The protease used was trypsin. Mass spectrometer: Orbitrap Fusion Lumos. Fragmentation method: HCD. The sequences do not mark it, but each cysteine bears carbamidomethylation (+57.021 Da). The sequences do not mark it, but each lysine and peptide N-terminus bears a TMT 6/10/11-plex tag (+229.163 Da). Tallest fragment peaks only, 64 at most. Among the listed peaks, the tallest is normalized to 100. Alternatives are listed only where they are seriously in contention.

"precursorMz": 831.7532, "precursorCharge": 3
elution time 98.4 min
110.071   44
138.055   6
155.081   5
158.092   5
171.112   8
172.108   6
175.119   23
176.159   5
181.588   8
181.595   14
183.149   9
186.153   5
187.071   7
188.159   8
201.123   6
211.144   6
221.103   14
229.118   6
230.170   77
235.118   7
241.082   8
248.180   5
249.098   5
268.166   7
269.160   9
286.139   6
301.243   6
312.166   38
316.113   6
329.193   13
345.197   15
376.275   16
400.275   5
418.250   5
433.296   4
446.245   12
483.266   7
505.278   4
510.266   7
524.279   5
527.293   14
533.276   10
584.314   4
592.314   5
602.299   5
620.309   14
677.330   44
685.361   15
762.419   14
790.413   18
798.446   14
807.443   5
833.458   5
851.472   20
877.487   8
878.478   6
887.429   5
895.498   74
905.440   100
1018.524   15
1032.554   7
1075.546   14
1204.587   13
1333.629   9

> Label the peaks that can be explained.
175.12 y1, 329.19 y3, 527.29 y5, 685.36 y7, 798.45 y8, 895.50 y9, 1032.55 y10, 345.20 b1, 446.25 b2, 533.28 b3, 620.31 b4, 677.33 b5, 790.41 b6, 905.44 b7, 1018.52 b8, 1075.55 b9, 1204.59 b10, 1333.63 b11, 158.09 y1-NH3, 312.17 y3-NH3, 510.27 y5-NH3, 877.49 y9-H2O, 878.48 y9-NH3, 602.30 b4-H2O, 887.43 b7-H2O, 418.25 a2, 505.28 a3, 592.31 a4, 762.42 a6, 155.08 int. PG, 171.11 int. GI, 183.15 int. PL-CO, 187.07 int. GE, 201.12 int. ID-CO, 211.14 int. PL, 229.12 int. ID, 235.12 int. HP, 268.17 int. PLG, 286.14 int. GID, 316.11 int. GEE, 110.07 Imm-H, 230.17 cleaved tag

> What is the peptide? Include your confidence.
DTSSGIDLGEEQHPLGTPTPGR 99%

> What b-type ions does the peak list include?
b1, b2, b3, b4, b5, b6, b7, b8, b9, b10 and b11.

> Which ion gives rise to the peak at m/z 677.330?
m/z 677.330, ion b5, the first 5 residues (DTSSG), charge 1+.

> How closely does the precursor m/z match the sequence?
Theoretical m/z = 831.7521, thus error = +1.3 ppm.

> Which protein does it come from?
Bromodomain adjacent to zinc finger domain protein 2B (A0A8D1T2Q3), residues 1275 to 1296 (other genes whose proteins hold it: 46).